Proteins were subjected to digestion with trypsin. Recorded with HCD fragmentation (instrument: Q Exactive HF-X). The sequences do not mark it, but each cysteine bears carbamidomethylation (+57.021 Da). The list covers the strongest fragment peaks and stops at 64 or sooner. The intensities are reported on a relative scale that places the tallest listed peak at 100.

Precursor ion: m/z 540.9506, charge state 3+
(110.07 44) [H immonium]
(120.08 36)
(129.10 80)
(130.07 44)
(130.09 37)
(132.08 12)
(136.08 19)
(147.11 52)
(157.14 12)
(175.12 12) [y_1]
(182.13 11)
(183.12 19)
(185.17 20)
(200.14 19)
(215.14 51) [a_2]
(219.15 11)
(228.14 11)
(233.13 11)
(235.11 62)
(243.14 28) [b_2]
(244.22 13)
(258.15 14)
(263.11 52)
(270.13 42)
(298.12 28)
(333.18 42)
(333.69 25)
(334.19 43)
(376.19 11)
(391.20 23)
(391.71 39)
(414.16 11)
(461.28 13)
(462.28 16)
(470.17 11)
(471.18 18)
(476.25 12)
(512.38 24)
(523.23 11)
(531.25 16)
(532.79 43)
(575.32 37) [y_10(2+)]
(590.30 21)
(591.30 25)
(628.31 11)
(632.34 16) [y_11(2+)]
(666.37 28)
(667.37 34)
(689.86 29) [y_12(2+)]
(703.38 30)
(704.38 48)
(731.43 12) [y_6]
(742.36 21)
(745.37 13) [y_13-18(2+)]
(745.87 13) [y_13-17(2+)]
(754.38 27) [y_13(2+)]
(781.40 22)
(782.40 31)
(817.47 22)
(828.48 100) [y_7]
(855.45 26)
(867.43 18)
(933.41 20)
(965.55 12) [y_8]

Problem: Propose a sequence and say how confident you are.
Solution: IEDNPSHPGWLVTR
Assignment confidence: 99%

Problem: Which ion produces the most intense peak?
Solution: m/z 828.48 represents y_7, namely the last 7 residues (PGWLVTR), charge 1+.

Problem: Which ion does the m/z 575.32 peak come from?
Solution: m/z 575.32 is due to y_10(2+), that is, the last 10 residues (PSHPGWLVTR), charge 2+.

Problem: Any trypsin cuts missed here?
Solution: None.

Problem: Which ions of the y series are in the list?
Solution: y1, y6, y7, y8, y10, y11, y12 and y13.